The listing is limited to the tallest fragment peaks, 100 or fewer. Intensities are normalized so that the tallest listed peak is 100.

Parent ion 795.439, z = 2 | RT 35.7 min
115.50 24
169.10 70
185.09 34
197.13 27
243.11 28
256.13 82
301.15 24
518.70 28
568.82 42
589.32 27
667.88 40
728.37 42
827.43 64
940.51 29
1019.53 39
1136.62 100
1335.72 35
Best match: PASPTPVIVASHTANK (90%)
Elemental formula: C70H116N20O22; Calculated monoisotopic mass: 1588.8573 Da; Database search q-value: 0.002
Peak annotations: y11 = 1136.62, b3 = 256.13, b2 = 169.10, y8 = 827.43, y7 = 728.37, y11^2+ = 568.82, y13^2+ = 667.88, internal SP = 185.09, y9 = 940.51, internal PV = 197.13

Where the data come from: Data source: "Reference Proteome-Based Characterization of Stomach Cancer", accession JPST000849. Source species: Homo sapiens. Sample details: strain: MKN-74; material: cells; health: stomach cancer; fraction: fraction 7. The protein sample was treated with trypsin for digestion. The mass spectrometer used was Q Exactive, with HCD as the fragmentation method.